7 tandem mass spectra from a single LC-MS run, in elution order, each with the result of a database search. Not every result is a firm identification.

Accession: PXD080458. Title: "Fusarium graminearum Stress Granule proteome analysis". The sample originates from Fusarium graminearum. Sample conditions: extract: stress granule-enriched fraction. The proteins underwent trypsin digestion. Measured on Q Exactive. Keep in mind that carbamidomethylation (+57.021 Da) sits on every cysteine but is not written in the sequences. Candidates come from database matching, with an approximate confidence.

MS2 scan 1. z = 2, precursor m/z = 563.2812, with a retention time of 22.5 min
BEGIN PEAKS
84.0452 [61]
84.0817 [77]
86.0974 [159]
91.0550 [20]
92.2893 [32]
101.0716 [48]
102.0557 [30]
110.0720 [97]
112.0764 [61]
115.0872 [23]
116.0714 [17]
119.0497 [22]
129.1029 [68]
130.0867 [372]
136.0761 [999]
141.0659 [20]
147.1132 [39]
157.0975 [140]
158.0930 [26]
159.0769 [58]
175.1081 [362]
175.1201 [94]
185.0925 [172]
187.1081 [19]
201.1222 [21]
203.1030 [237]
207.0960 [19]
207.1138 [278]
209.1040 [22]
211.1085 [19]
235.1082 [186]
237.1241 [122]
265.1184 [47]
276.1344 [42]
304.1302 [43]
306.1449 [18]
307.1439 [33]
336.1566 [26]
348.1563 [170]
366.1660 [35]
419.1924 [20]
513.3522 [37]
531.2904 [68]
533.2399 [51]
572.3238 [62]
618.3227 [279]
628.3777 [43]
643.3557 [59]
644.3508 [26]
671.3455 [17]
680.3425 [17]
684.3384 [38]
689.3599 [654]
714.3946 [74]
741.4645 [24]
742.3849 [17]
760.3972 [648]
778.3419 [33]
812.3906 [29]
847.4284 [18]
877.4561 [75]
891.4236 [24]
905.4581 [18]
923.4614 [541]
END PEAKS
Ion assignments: 84.05 -> immonium Q-NH3 | 86.10 -> immonium L/I | 101.07 -> immonium Q | 136.08 -> immonium Y | 141.07 -> AS-H2O internal | 158.09 -> y1-NH3 | 159.08 -> AS internal | 175.11 -> a2 | 175.12 -> y1 | 185.09 -> b2-H2O | 203.10 -> b2 | 207.11 -> YA-CO internal | 235.11 -> YA internal | 237.12 -> TY-CO internal | 265.12 -> TY internal | 306.14 -> YAA internal | 336.16 -> TYA internal | 348.16 -> b3-H2O | 366.17 -> b3 | 419.19 -> b4-H2O | 531.29 -> y4 | 618.32 -> y5 | 671.35 -> y6-H2O | 689.36 -> y6 | 742.38 -> y7-H2O | 760.40 -> y7 | 905.46 -> y8-H2O | 923.46 -> y8
Best match: TTYAASS[Formyl]QIR
Match probability: 85%
Not ruled out: n/a
Molecular formula: C47H76N14O18; Intensity explained: 75%; Bond coverage: 6 of 9

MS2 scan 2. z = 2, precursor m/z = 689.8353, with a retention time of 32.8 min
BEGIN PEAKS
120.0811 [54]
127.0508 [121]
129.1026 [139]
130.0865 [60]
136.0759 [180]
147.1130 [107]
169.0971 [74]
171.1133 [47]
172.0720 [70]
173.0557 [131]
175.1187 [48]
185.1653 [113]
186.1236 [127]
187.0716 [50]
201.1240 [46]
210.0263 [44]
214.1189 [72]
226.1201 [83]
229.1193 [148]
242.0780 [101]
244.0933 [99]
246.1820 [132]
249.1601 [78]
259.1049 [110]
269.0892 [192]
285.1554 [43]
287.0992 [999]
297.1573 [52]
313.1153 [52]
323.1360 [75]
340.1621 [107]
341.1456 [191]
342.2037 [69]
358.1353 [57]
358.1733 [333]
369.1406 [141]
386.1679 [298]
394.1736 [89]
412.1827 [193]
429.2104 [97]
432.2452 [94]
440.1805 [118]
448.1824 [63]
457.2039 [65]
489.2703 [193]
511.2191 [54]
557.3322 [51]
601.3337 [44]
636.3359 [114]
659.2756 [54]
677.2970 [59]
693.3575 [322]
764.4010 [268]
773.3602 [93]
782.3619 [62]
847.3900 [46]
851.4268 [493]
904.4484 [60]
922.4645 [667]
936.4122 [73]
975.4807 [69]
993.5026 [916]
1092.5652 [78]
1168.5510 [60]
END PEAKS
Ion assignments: 120.08 -> immonium F | 129.10 -> y1-H2O | 130.09 -> y1-NH3 | 147.11 -> y1 | 171.11 -> VA internal | 172.07 -> GN internal | 173.06 -> b2 | 186.12 -> NV-CO internal | 187.07 -> GE internal | 201.12 -> EV-CO internal | 214.12 -> NV internal | 229.12 -> EV internal | 244.09 -> GGE internal | 246.18 -> y2 | 259.10 -> a3 | 269.09 -> b3-H2O | 285.16 -> NVA internal | 287.10 -> b3 | 358.17 -> a4 | 369.14 -> b4-NH3 | 386.17 -> b4 | 429.21 -> a5 | 432.25 -> y4 | 440.18 -> b5-NH3 | 457.20 -> b5 | 489.27 -> y5 | 511.22 -> b6-NH3 | 636.34 -> y6 | 693.36 -> y7 | 764.40 -> y8 | 851.43 -> y9 | 904.45 -> y10-H2O | 922.46 -> y10 | 993.50 -> y11 | 1092.57 -> y12
Best match: N[Deamidated]GNVAASAGFGGEVK
Match probability: 75%
Not ruled out: NGN[Deamidated]VAASAGFGGEVK, probability 20%
The fragments leave the site open.

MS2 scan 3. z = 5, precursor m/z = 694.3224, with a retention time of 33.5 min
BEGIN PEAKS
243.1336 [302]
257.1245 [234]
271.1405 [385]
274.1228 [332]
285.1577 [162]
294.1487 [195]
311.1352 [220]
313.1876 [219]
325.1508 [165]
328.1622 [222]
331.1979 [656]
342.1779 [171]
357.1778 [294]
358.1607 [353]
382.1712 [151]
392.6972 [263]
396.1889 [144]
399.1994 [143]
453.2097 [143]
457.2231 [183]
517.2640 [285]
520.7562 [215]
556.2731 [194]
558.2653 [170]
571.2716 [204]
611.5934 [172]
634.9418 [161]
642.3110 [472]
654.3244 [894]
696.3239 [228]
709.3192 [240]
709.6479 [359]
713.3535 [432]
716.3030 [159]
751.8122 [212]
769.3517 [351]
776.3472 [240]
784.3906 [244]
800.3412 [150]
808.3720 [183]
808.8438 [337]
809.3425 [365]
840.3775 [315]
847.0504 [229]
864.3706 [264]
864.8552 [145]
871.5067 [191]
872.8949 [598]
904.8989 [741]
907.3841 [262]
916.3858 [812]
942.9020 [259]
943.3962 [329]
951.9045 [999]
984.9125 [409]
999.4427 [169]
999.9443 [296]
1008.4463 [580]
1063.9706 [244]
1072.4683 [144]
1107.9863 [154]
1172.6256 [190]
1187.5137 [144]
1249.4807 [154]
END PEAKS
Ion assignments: 243.13 -> b2 | 257.12 -> y7+++ | 271.14 -> AAQ internal | 285.16 -> VNA internal | 313.19 -> y3-H2O | 328.16 -> AQQ internal | 331.20 -> y3 | 342.18 -> AAAQ internal | 358.16 -> b3 | 399.20 -> AAQQ internal | 457.22 -> b4 | 517.26 -> y5 | 571.27 -> b5 | 634.94 -> y18+++ | 642.31 -> b6 | 654.32 -> y6 | 696.32 -> b7-NH3 | 713.35 -> b7 | 716.30 -> y13++ | 751.81 -> y14++ | 769.35 -> y7 | 784.39 -> b8 | 808.84 -> y15++ | 809.34 -> y15++ isotope | 864.37 -> y16-NH3++ | 907.38 -> y17-H2O++ | 916.39 -> y17++ | 942.90 -> y18-H2O++ | 943.40 -> y18-NH3++ | 951.90 -> y18++ | 999.44 -> y19-H2O++ | 999.94 -> y19-NH3++ | 1008.45 -> y19++ | 1063.97 -> y20-NH3++ | 1072.47 -> y20++ | 1107.99 -> y21++ | 1187.51 -> y11
Best match: IEDVNAAAQQAAAAQLASQNAEDHSGHN[Deamidated]HGEPSK
Match probability: 98%
Not ruled out: n/a
Molecular formula: C141H219N47O56; Intensity explained: 64%; Bond coverage: 20 of 33

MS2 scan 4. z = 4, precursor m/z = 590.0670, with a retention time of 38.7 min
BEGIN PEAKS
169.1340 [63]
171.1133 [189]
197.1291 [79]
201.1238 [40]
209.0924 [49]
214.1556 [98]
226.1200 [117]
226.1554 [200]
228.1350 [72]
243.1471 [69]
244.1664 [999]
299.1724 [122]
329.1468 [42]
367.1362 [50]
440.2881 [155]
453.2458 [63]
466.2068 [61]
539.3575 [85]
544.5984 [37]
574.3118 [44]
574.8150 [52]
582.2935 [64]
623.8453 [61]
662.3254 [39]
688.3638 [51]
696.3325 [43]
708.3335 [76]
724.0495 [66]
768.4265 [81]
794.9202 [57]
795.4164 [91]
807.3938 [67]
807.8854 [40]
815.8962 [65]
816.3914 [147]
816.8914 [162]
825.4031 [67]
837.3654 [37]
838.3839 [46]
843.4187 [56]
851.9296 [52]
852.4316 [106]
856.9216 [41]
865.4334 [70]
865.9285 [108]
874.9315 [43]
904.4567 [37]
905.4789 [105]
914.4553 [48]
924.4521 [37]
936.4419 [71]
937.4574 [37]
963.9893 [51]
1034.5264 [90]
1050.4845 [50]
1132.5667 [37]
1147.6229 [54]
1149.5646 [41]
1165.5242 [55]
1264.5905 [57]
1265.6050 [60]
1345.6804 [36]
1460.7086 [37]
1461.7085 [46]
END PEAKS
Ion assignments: 169.13 -> VP-CO internal | 171.11 -> b2 | 197.13 -> VP internal | 226.16 -> y2-H2O | 228.14 -> VQ internal | 243.15 -> NK internal | 244.17 -> y2 | 299.17 -> b3 | 329.15 -> NDV internal | 367.14 -> HND internal | 440.29 -> y4 | 453.25 -> y8++ | 466.21 -> HNDV internal | 539.36 -> y5 | 574.31 -> y10++ | 574.82 -> y10++ isotope | 623.85 -> y11++ | 688.36 -> y12++ | 768.43 -> y7 | 794.92 -> y15++ | 795.42 -> b15++ | 852.43 -> b16++ | 905.48 -> y8 | 1034.53 -> y9 | 1147.62 -> y10
Best match: AVQINKN[Deamidated]GGVEVLEHNDVPVPK
Match probability: 85%
Not ruled out: AVQIN[Deamidated]KNGGVEVLEHNDVPVPK, probability 10%
The fragments leave the site open.
Molecular formula: C103H169N29O34; Intensity explained: 57%; Bond coverage: 13 of 21

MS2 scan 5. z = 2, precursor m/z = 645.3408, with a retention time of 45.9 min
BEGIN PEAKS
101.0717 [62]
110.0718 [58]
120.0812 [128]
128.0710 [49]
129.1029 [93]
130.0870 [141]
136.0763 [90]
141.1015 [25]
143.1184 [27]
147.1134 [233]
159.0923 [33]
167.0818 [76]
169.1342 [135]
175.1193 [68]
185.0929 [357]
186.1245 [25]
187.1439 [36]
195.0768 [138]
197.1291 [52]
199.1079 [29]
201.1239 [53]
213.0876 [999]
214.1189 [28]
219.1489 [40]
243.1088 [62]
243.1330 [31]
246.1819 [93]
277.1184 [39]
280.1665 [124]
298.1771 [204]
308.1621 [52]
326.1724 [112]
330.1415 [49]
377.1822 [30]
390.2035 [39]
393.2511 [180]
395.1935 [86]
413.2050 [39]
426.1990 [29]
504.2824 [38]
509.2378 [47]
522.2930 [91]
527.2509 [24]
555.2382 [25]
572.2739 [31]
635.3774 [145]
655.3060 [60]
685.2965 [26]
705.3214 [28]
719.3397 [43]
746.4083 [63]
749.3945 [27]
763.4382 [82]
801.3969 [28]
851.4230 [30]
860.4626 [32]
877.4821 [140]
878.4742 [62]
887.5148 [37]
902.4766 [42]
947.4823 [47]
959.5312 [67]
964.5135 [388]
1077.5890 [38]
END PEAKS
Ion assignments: 101.07 -> immonium Q | 120.08 -> immonium F | 128.07 -> a1 | 129.10 -> y1-H2O | 130.09 -> y1-NH3 | 147.11 -> y1 | 185.09 -> a2 | 195.08 -> b2-H2O | 201.12 -> LS internal | 213.09 -> b2 | 243.11 -> NQ internal | 243.13 -> LE internal | 246.18 -> y2 | 277.12 -> EF internal | 298.18 -> a3 | 308.16 -> b3-H2O | 326.17 -> b3 | 330.14 -> SNQ internal | 390.20 -> LEF internal | 393.25 -> y3 | 395.19 -> b4-H2O | 413.21 -> b4 | 504.28 -> y4-H2O | 509.24 -> b5-H2O | 522.29 -> y4 | 527.25 -> b5 | 635.38 -> y5 | 655.31 -> b6 | 746.41 -> y6-NH3 | 763.44 -> y6 | 860.46 -> y7-NH3 | 877.48 -> y7 | 947.48 -> y8-NH3 | 964.51 -> y8 | 1077.59 -> y9
Best match: [Delta:H(2)C(2)]-EGLSNQLEFVK
Match probability: 85%
Not ruled out: n/a
Intensity explained: 77%; Bond coverage: 9 of 10

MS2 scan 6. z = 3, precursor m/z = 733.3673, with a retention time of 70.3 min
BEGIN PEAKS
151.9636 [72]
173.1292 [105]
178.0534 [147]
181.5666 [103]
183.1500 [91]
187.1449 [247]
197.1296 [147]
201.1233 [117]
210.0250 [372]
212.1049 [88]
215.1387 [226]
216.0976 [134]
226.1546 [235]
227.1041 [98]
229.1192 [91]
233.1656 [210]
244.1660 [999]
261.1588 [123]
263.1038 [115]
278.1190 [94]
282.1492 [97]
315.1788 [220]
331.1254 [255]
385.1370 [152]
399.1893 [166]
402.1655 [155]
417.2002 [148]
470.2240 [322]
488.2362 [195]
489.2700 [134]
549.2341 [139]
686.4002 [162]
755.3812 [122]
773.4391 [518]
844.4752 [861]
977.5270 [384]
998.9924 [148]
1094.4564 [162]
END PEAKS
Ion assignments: 173.13 -> SL-CO internal | 187.14 -> IT-CO internal | 197.13 -> IT-H2O internal | 201.12 -> SL internal | 215.14 -> IT internal | 216.10 -> b2 | 226.15 -> y2-H2O | 229.12 -> LD internal | 233.17 -> FI-CO internal | 244.17 -> y2 | 261.16 -> FI internal | 263.10 -> DF internal | 331.13 -> b3 | 385.14 -> b4-NH3 | 402.17 -> b4 | 417.20 -> TSLD internal | 489.27 -> LDFI internal | 549.23 -> b5 | 686.40 -> y6 | 773.44 -> y7 | 844.48 -> y8 | 1094.46 -> b10
Best match: SQDAFETSLDFIASDITIPK
Match probability: 90%
Not ruled out: n/a
Molecular formula: C98H152N22O35; Intensity explained: 67%; Bond coverage: 9 of 19

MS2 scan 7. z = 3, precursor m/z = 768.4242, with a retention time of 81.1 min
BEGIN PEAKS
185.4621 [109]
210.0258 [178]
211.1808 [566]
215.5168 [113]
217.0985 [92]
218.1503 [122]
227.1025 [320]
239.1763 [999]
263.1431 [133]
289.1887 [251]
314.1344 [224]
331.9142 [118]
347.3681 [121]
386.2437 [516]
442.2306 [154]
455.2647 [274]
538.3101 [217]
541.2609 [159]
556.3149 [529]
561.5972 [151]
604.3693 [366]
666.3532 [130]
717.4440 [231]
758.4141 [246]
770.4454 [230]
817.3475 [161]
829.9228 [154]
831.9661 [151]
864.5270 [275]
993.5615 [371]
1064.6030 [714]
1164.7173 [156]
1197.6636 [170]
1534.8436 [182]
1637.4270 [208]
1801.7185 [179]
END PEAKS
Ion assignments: 211.18 -> a2 | 218.15 -> y2 | 227.10 -> PE internal | 239.18 -> b2 | 289.19 -> y3 | 314.13 -> PES internal | 386.24 -> b3 | 455.26 -> b4-H2O | 541.26 -> PESGVA internal | 556.31 -> b5-H2O | 604.37 -> y6 | 717.44 -> y7 | 758.41 -> y15-H2O++ | 770.45 -> b7 | 864.53 -> y8 | 993.56 -> y9 | 1064.60 -> y10
Best match: [Delta:H(2)C(2)]-VLFSTPVPESGVAEFLTTLAAK
Match probability: 40%
Not ruled out: n/a